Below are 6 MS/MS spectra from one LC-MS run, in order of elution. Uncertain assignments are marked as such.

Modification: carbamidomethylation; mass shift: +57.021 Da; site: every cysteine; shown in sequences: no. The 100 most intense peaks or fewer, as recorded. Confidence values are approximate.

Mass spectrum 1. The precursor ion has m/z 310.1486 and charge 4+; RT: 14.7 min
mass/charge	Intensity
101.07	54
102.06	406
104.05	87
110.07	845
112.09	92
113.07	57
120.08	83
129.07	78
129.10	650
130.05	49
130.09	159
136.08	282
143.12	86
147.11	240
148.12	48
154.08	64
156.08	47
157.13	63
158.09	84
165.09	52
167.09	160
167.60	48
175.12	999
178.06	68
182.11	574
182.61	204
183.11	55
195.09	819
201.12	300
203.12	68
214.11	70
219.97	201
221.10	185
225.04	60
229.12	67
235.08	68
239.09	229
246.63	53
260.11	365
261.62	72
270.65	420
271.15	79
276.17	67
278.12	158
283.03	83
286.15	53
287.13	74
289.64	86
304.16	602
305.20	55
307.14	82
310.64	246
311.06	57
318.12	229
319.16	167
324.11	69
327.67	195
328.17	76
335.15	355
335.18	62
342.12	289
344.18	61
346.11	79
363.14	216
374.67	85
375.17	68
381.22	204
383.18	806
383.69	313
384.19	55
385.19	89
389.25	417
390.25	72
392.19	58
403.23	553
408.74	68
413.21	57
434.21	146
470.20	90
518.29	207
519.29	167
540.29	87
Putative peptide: GHM[+15.9949]LENHVER
Conf.: 99%
Other candidates: n/a
Error: -1.3 ppm | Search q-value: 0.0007
Annotated peaks: 102.06: imm. E, 104.05: imm. M, 110.07: imm. H, 112.09: imm. R-NH3, 158.09: y1-NH3, 167.09: a2, 175.12: y1, 195.09: b2, 201.12: int. VE-CO, 229.12: int. VE, 270.65: y4^2, 271.15: y4^2+i, 278.12: b3-CH4SO, 286.15: y2-H2O, 287.13: y2-NH3, 304.16: y2, 319.16: y5-NH3^2, 324.11: b3-H2O, 327.67: y5^2, 328.17: y5^2+i, 342.12: b3, 383.18: y6-H2O^2, 383.69: y6-H2O^2+i, 384.19: y6-H2O^2+2i, 392.19: y6^2, 403.23: y3, 540.29: y4

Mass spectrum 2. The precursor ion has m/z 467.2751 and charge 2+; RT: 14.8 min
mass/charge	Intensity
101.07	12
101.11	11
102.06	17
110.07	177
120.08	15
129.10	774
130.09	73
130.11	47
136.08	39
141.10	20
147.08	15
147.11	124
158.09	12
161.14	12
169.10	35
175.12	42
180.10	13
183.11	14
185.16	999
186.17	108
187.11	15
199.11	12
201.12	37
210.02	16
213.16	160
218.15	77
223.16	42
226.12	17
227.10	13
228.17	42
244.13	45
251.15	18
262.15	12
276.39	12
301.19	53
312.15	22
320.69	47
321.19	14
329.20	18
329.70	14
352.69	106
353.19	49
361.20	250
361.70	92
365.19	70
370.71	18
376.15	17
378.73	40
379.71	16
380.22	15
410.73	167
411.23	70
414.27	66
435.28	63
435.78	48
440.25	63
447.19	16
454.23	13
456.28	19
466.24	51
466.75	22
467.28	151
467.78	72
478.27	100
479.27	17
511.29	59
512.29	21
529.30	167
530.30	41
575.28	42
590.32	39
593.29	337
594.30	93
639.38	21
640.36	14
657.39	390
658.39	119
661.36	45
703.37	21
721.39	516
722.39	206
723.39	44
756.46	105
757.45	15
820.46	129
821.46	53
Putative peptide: IVKDIM[+15.9949]AK
Conf.: 95%
Other candidates: n/a
Error: -0.9 ppm | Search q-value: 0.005
Annotated peaks: 101.11: imm. K, 129.10: y1-H2O, 130.09: y1-NH3, 130.11: y1-H2O+i, 147.11: y1, 185.16: a2, 186.17: a2+i, 201.12: y2-NH3, 213.16: b2, 218.15: y2, 228.17: int. VK, 244.13: int. KD, 301.19: y3-CH4SO, 329.20: y6-CH4SO^2, 329.70: y6-CH4SO^2+i, 352.69: y6-NH3^2, 353.19: y6-NH3^2+i, 361.20: y6^2, 361.70: y6^2+i, 365.19: y3, 376.15: int. DIM[+15.9949], 378.73: y7-CH4SO^2, 410.73: y7^2, 411.23: y7^2+i, 414.27: y4-CH4SO, 435.28: p-CH4SO^2, 435.78: p-CH4SO^2+i, 447.19: int. DIM[+15.9949]A, 456.28: b4, 467.28: p^2, 467.78: p^2+i, 478.27: y4, 479.27: y4+i, 529.30: y5-CH4SO, 530.30: y5-CH4SO+i, 575.28: y5-H2O, 593.29: y5, 594.30: y5+i, 657.39: y6-CH4SO, 658.39: y6-CH4SO+i, 703.37: y6-H2O, 721.39: y6, 722.39: y6+i, 723.39: y6+2i, 756.46: y7-CH4SO, 820.46: y7, 821.46: y7+i

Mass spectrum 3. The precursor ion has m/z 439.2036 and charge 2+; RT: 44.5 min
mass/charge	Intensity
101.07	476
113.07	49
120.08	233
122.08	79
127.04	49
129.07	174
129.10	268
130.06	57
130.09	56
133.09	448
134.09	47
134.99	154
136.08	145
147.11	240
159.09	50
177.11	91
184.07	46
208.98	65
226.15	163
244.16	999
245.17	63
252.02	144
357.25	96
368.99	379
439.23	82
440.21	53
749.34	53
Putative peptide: none found

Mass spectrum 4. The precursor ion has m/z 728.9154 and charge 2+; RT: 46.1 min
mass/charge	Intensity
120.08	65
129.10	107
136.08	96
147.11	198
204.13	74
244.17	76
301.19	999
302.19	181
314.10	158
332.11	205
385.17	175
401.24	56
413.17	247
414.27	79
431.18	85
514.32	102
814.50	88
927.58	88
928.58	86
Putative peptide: no reliable match

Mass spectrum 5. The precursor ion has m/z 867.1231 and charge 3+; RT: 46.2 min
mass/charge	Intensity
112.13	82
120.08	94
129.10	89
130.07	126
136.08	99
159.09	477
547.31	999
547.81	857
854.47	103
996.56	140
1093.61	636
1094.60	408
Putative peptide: KNVSINTVTYEWAPPVQNQALAR
Conf.: 60%
Other candidates: n/a
Annotated peaks: 136.08: imm. Y, 159.09: imm. W, 547.31: y10^2, 547.81: y10^2+i, 996.56: y9, 1093.61: y10

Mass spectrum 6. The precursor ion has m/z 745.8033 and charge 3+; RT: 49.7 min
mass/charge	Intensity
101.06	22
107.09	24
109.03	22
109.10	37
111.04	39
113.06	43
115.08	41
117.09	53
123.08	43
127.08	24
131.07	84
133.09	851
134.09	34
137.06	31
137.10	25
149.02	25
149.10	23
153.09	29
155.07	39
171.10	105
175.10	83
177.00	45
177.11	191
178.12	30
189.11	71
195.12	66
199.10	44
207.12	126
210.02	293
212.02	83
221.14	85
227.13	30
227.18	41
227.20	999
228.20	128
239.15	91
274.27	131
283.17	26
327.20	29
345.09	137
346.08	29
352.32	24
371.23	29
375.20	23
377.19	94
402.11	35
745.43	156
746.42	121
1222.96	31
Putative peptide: none found

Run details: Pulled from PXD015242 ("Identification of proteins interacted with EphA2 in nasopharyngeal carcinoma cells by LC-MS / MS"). The sample originates from Homo sapiens. The sample: strain: 5-8F nasopharyngeal carcinoma cell line; material: cell lysate; health: nasopharyngeal carcinoma; extract: anti-EphA2 co-immunoprecipitate, SDS-PAGE in-gel tryptic digest. Enzyme: trypsin. Acquired on Q Exactive with HCD.